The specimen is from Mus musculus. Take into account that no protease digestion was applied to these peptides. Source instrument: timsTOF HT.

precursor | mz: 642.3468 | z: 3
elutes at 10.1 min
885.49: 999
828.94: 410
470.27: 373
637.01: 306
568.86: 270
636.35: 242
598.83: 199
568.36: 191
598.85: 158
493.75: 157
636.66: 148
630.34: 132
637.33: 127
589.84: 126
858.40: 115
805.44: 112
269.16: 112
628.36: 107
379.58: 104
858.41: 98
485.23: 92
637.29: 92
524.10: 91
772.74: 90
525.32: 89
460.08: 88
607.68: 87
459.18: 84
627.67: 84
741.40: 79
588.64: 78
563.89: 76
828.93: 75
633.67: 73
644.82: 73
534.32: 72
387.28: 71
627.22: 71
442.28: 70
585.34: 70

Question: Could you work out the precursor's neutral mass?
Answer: Take the m/z, subtract 1.00728, multiply what remains by 3, and you get 1924.019 Da.

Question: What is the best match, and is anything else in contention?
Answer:
#1 (+42.01)-SSVKRNPKKEMISELH (confident)

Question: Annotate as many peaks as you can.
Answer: {"269.16": "y2", "470.27": "b8^2+", "485.23": "y4", "493.75": "y8^2+", "525.32": "b9-H2O^2+", "534.32": "b9^2+", "589.84": "b10-H2O^2+", "598.85": "b10^2+", "636.35": "parent-H2O^3+", "636.66": "parent-NH3^3+", "741.40": "y12^2+", "805.44": "y13^2+", "828.94": "b14^2+", "858.40": "y7", "885.49": "b15^2+"}